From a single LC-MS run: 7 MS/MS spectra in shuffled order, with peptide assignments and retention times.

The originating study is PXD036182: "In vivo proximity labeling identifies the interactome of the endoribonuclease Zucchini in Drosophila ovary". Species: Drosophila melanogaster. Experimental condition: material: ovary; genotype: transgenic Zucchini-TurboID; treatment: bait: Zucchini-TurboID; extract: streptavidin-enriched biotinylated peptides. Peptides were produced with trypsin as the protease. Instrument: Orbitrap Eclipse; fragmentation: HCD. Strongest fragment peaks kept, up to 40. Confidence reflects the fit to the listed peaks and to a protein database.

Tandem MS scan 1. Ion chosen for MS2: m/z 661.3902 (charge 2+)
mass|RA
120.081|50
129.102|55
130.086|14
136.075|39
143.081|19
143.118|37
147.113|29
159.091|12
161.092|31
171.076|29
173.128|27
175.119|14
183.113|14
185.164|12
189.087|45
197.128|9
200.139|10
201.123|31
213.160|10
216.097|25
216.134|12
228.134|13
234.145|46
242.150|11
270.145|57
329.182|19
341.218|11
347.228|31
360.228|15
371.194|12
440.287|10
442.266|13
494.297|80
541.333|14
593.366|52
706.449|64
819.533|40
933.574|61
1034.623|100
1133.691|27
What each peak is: 1034.62 = y9; 494.30 = y4; 706.45 = y6; 933.57 = y8; 270.15 = b3-H2O; 129.10 = y1-H2O; 593.37 = y5; 120.08 = immonium F; 234.15 = y2; 189.09 = b2; 819.53 = y7; 201.12 = TV internal; 161.09 = a2; 347.23 = y3; 171.08 = b2-H2O; 147.11 = y1; 173.13 = TV-CO internal; 1133.69 = y10; 216.10 = TN internal; 329.18 = TNL internal; 360.23 = LVF internal; 183.11 = TV-H2O internal; 130.09 = y1-NH3; 228.13 = NL internal; 442.27 = TNLL internal; 371.19 = b4-H2O; 216.13 = y2-H2O; 185.16 = LV-CO internal; 341.22 = NLL internal; 213.16 = LV internal; 440.29 = NLLV internal; 200.14 = NL-CO internal
Candidate: STVTNLLVFLSK
Probability: 0.99
Next best: none
Eluted at 71.6 min

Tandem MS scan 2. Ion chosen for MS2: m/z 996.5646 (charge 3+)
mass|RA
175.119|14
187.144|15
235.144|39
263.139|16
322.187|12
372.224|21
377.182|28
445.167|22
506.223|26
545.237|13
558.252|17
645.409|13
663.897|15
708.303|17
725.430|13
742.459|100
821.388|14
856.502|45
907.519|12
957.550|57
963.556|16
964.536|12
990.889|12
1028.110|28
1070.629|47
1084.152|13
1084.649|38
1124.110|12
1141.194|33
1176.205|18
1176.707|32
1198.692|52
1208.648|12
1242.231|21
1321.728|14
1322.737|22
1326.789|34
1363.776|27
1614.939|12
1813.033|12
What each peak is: 742.46 = y6; 957.55 = y8; 1198.69 = y10; 1070.63 = y9; 856.50 = y7; 235.14 = a2; 1326.79 = y11; 1176.71 = y21++ iso1; 377.18 = b3; 506.22 = b4; 1176.21 = y21++; 708.30 = b6; 963.56 = y17++; 263.14 = b2; 663.90 = y11++; 821.39 = b7; 175.12 = y1; 1084.15 = y19++; 725.43 = y6-NH3; 645.41 = y5; 322.19 = y2; 990.89 = parent-NH3+++; 1813.03 = y16
Candidate: VYNEMAIIKIAQSTVKQLTNPPLIFR
Probability: 0.99
Next best: none
Eluted at 89.8 min

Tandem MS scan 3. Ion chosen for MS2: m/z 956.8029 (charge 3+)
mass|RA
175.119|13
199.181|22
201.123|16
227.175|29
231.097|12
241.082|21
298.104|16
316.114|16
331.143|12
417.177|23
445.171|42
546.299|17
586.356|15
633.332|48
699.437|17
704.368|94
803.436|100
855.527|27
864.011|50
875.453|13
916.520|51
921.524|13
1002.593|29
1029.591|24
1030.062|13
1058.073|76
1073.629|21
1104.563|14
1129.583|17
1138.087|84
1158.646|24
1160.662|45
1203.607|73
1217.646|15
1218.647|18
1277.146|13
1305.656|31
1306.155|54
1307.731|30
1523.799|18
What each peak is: 803.44 = y8; 704.37 = y7; 1138.09 = y21++; 1058.07 = y20++; 1203.61 = y22++; 1306.16 = y24++ iso1; 916.52 = y9; 864.01 = y16++; 633.33 = y6; 445.17 = b4-H2O; 1305.66 = y24++; 1158.65 = y11; 241.08 = b2-H2O; 1129.58 = y21-NH3++; 546.30 = y5; 316.11 = b3; 201.12 = TV internal; 298.10 = b3-H2O; 1277.15 = y23++; 921.52 = y17++; 175.12 = y1; 231.10 = a2
Candidate: EEGFMC(cam)GTDDVRLTVELLVASSQVGR
Probability: 0.99
Next best: none
Likely also present: LLYDTFSAFGVILQTPK [z=2] - 227.18 = b2; 586.36 = y5; 699.44 = y6; 855.53 = y8; 1002.59 = y9; 1073.63 = y10; 1160.66 = y11; 1307.73 = y12; 1523.80 = y14
Eluted at 75.7 min

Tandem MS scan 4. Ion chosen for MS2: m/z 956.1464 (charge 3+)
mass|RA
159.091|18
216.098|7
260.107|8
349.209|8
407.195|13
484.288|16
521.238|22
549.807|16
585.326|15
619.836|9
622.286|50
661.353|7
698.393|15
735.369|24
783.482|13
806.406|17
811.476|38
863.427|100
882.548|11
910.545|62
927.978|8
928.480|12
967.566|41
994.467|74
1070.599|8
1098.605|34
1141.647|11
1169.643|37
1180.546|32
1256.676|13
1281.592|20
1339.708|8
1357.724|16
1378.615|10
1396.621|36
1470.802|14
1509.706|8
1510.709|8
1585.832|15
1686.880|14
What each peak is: 863.43 = y8; 994.47 = y9; 910.55 = b8; 622.29 = y5; 967.57 = b9; 811.48 = b7; 1169.64 = b11; 1396.62 = y12; 1098.61 = b10; 1180.55 = y10; 735.37 = y6; 521.24 = y4; 1281.59 = y11; 159.09 = immonium W; 806.41 = y7; 1357.72 = b13; 549.81 = b10++; 484.29 = b9++; 1585.83 = b15; 585.33 = b11++; 698.39 = b6; 1470.80 = b14; 1686.88 = b16; 1256.68 = b12; 407.20 = y3; 783.48 = a7; 928.48 = b17-H2O++ iso1; 882.55 = a8; 1141.65 = a11; 1378.62 = y12-H2O; 619.84 = b12-H2O++; 1510.71 = y13 iso1; 1509.71 = y13; 1339.71 = b13-H2O; 927.98 = b17-H2O++; 260.11 = GMA internal; 216.10 = SQ internal
Candidate: VLNRSQIVGMASTLDTWMGAITNMEK
Probability: 0.99
Next best: none
Eluted at 82.6 min

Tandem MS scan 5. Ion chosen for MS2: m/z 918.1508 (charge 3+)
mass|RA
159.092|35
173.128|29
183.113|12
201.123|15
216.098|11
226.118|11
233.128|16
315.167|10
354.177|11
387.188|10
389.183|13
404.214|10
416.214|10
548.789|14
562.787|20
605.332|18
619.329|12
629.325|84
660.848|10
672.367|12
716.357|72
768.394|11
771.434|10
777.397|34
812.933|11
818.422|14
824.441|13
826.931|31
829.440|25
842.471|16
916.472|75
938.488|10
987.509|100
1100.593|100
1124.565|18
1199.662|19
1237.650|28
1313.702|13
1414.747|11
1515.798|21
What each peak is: 987.51 = y9; 1100.59 = y10; 629.33 = y5; 916.47 = y8; 716.36 = y6; 159.09 = immonium W; 777.40 = b13++; 826.93 = b14++; 173.13 = a2; 1237.65 = b10; 829.44 = y7; 1515.80 = y14; 562.79 = b9++; 1199.66 = y11; 1124.57 = b9; 201.12 = b2; 818.42 = b14-NH3++; 824.44 = b7; 1313.70 = y12; 619.33 = b10++; 183.11 = b2-H2O; 768.39 = b13-H2O++; 216.10 = SQ internal; 226.12 = PQ internal; 1414.75 = y13; 354.18 = PQQ internal; 416.21 = TTNV internal; 938.49 = b8; 315.17 = y5++; 660.85 = b11-H2O++; 404.21 = y3; 387.19 = y3-NH3
Candidate: LSQKHMVNWITTNVLASISPQQEK
Probability: 0.99
Next best: none
Eluted at 52.3 min

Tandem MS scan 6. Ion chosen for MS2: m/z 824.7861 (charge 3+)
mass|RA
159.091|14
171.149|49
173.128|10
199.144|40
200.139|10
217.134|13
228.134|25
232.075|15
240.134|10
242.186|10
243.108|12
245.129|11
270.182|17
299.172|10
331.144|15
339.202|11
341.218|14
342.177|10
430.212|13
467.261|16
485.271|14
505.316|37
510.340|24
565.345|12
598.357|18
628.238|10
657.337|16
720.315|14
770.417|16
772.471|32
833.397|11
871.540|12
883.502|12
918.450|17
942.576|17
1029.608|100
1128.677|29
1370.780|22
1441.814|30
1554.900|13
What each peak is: 1029.61 = y9; 171.15 = a2; 199.14 = b2; 772.47 = y6; 1441.81 = y13; 1128.68 = y10; 228.13 = VQ internal; 510.34 = y4; 1370.78 = y12; 918.45 = b8; 270.18 = b3; 942.58 = y8; 657.34 = b6; 232.08 = AC(cam) internal; 331.14 = VAC(cam) internal; 1554.90 = y14; 430.21 = b4; 243.11 = QN internal; 871.54 = y7; 200.14 = VQ-CO internal; 342.18 = VQN internal; 242.19 = a3; 299.17 = IAN internal
Candidate: VVAC(cam)VQNFIANQVSAVYVHLIK
Probability: 0.99
Next best: none
Eluted at 80.6 min

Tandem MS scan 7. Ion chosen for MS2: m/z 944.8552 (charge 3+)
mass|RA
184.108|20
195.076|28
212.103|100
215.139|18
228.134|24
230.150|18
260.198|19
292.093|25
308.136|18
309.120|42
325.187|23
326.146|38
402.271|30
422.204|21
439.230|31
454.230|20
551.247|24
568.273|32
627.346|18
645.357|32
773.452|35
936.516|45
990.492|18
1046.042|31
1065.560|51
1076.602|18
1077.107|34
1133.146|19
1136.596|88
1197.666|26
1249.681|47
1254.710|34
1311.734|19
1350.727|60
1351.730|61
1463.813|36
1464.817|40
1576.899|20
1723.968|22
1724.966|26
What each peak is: 212.10 = b2; 1136.60 = y10; 1351.73 = b12-H2O; 1350.73 = y12; 1065.56 = y9; 1249.68 = y11; 936.52 = y8; 309.12 = b3-NH3; 1464.82 = b13-H2O; 326.15 = b3; 1463.81 = y13; 773.45 = y7; 1077.11 = y19++ iso1; 645.36 = y6; 568.27 = b5; 439.23 = b4; 402.27 = y4; 195.08 = b2-NH3; 1724.97 = y15 iso1; 1197.67 = y21++; 228.13 = NL internal; 551.25 = b5-NH3; 325.19 = PNL internal; 1723.97 = y15; 422.20 = b4-NH3; 1576.90 = y14; 454.23 = PNLE internal; 184.11 = a2; 260.20 = y2; 1133.15 = y20++; 230.15 = TK internal; 308.14 = b3-H2O; 215.14 = LT internal; 1076.60 = y19++; 627.35 = y6-H2O
Candidate: NPNLELAQTKFLLTLAEYKQDAALK
Probability: 0.99
Next best: none
Eluted at 59.8 min